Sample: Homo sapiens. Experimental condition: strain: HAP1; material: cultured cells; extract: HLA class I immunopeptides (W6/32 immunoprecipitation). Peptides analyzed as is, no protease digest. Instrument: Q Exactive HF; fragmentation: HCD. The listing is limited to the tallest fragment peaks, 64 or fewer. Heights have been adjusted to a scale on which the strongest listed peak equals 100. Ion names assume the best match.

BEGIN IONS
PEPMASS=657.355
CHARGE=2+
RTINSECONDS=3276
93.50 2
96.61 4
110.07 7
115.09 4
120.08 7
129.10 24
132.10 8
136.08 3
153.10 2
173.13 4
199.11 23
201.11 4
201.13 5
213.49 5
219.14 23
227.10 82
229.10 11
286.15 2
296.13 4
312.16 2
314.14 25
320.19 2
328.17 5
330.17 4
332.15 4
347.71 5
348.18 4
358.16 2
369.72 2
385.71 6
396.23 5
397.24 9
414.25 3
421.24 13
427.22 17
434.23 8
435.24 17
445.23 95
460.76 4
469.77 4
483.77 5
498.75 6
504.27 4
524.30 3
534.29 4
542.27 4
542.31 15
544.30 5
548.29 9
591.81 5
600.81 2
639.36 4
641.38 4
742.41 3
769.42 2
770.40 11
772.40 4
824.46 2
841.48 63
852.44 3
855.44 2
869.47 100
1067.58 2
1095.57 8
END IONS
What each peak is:
m/z 132.10: y1 +L
m/z 219.14: y2 +S
m/z 348.18: y3 +E
m/z 445.23: y4 +P
m/z 544.30: y5 +V
m/z 772.40: y7 +PM
m/z 286.15: b2 +RE
m/z 414.25: b3 +K
m/z 542.31: b4 +Q
m/z 639.36: b5 +P
m/z 320.19: b5++
m/z 770.40: b6 +M
m/z 385.71: b6++
m/z 869.47: b7 +V
m/z 435.24: b7++
m/z 483.77: b8++ +P
m/z 1095.57: b9 +E
m/z 548.29: b9++
m/z 591.81: b10++ +S
m/z 201.13: y2-H2O
m/z 330.17: y3-H2O
m/z 427.22: y4-H2O
m/z 524.30: b4-H2O
m/z 852.44: b7-NH3
m/z 742.41: a6
m/z 841.48: a7
m/z 1067.58: a9
m/z 199.11: int. PE-CO
m/z 201.11: int. PM-CO
m/z 227.10: int. PE
m/z 229.10: int. PM
m/z 296.13: int. PES-H2O
m/z 314.14: int. PES
m/z 328.17: int. PMV
Match: REKQPMVPESL
P(correct): 99%
Runners-up: none in contention
Bonds covered: 9 of 10
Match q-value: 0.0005
Protein match: DNA replication licensing factor MCM7 (MCM7, P33993)
Location: 567-577
Protein's organism: Homo sapiens
Neutral mass: 1312.695 Da
Residues whose order the peaks leave open: R1-E2